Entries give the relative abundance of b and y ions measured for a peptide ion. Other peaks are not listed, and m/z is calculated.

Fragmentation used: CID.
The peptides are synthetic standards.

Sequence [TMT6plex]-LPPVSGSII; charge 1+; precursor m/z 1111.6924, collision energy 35
343.25 (20)(b1)  636.43 (50)(b4)  672.39 (20)(y7)
723.46 (40)(b5)  769.45 (1000)(y8)  780.48 (20)(b6)
867.51 (90)(b7)  980.60 (150)(b8)

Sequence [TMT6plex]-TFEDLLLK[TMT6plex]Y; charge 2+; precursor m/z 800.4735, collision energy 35
331.22 (60)(b1)  478.29 (50)(b2)  539.34 (240)(y2)
607.33 (140)(b3)  652.42 (220)(y3)  709.94 (1000)(b8^2)
722.36 (770)(b4)  765.51 (140)(y4)  835.44 (170)(b5)
878.59 (590)(y5)  948.52 (270)(b6)  993.62 (160)(y6)
1061.61 (190)(b7)  1122.66 (90)(y7)  1269.73 (120)(y8)

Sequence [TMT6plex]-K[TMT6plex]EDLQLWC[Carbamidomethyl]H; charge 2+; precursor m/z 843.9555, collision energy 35
316.11 (80)(y2)  472.79 (20)(b4^2)  502.19 (90)(y3)
536.82 (210)(b5^2)  587.43 (50)(b1)  593.37 (310)(b6^2)
615.27 (80)(y4)  686.41 (340)(b7^2)  716.47 (70)(b2)
743.33 (30)(y5)  766.42 (1000)(b8^2)  831.50 (340)(b3)
856.41 (180)(y6)  944.58 (80)(b4)  971.44 (40)(y7)
1072.64 (240)(b5)  1100.48 (20)(y8)  1185.72 (320)(b6)
1371.80 (280)(b7)  1531.83 (130)(b8)

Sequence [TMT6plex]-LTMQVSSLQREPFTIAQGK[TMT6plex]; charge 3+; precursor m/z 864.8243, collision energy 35
343.25 (130)(b1)  376.28 (70)(y1)  433.30 (200)(y2)
444.30 (110)(b2)  545.83 (30)(y8^2)  561.36 (160)(y3)
575.34 (90)(b3)  632.39 (360)(y4)  687.39 (220)(b10^2)
688.40 (120)(y10^2)  703.40 (270)(b4)  745.48 (150)(y5)
752.43 (370)(y11^2)  800.44 (80)(b12^2)  802.47 (200)(b5)
808.97 (70)(y12^2)  846.52 (120)(y6)  852.49 (50)(y13^2)
873.97 (50)(b13^2)  889.50 (90)(b6)  896.00 (290)(y14^2)
924.50 (180)(b14^2)  945.54 (240)(y15^2)  976.53 (70)(b7)
981.04 (80)(b15^2)  993.59 (50)(y7)  1009.57 (220)(y16^2)
1016.56 (200)(b16^2)  1075.09 (130)(y17^2)  1080.59 (210)(b17^2)
1089.62 (80)(b8)  1090.65 (440)(y8)  1109.10 (70)(b18^2)
1125.61 (690)(y18^2)  1217.68 (580)(b9)  1219.69 (1000)(y9)
1373.78 (10)(b10)  1375.79 (10)(y10)  1502.82 (30)(b11)
1503.85 (30)(y11)

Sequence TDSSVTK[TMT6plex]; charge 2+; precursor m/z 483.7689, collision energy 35
217.08 (60)(b2)  304.11 (50)(b3)  375.73 (70)(y5^2)
376.28 (310)(y1)  391.15 (40)(b4)  433.25 (20)(y6^2)
477.32 (1000)(y2)  490.21 (120)(b5)  576.39 (160)(y3)
591.26 (70)(b6)  663.42 (80)(y4)  750.46 (100)(y5)